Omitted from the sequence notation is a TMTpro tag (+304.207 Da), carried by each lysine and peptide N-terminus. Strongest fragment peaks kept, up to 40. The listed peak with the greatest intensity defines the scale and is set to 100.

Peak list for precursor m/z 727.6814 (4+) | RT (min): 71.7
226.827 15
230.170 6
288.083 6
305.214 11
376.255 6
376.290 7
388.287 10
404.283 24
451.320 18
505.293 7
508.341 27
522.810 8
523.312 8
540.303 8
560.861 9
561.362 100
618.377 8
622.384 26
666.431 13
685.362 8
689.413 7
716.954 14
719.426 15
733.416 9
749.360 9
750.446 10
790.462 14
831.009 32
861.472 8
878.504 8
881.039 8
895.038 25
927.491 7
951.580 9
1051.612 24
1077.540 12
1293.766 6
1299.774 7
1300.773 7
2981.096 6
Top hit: AELAKPLTLDQLQQQNGK (very strong)
Modifications: only the fixed ones
Matched intensity: 62%
Bond coverage: 15 of 17
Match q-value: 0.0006
Neutral mass: 2906.696 Da
Termini: one end was not made by the enzyme
Fragment ions: 305.214 = intact tag; 376.255 = b1; 451.320 = y1; 505.293 = b2; 508.341 = y2; 540.303 = int. PLTLD; 561.362 = b5^2+; 618.377 = b3; 622.384 = y3; 666.431 = b7^2+; 689.413 = b4; 716.954 = b8^2+; 733.416 = y4-NH3; 750.446 = y4; 831.009 = b10^2+; 861.472 = y5-NH3; 878.504 = y5; 895.038 = b11^2+; 951.580 = b12^2+

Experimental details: The protease used was trypsin. Acquisition was done on Orbitrap Fusion Lumos.